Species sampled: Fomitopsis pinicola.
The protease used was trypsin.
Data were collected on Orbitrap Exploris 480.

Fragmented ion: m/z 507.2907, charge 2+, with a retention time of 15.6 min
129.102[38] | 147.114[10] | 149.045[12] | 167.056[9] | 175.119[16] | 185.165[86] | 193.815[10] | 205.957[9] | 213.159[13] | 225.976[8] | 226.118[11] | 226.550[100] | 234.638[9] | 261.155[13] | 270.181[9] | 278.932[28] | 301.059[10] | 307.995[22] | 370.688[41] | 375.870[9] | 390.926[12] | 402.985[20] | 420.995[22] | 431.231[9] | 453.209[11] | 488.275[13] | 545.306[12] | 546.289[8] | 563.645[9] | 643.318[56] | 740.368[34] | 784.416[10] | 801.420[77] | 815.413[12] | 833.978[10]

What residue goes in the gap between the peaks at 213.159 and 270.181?
They sit 57.022 apart, and that matches glycine (G) (residue mass 57.021).

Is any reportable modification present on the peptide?
No reportable modification.

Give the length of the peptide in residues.
It has 11 residues.

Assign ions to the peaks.
147.114: y1 +K
261.155: y2 +N
488.275: y5 +AGV
545.306: y6 +G
801.420: y9 +GAQ
213.159: b2 +IV
270.181: b3 +G
129.102: y1-H2O
185.165: a2

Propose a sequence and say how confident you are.
IVGAQGAGVNK (0.99)

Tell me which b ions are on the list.
b2 and b3.

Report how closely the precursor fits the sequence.
Calc. m/z 507.2905, error +0.3 ppm.

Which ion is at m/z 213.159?
The ion at m/z 213.159 is b2, corresponding to the first 2 residues (IV), charge 1+.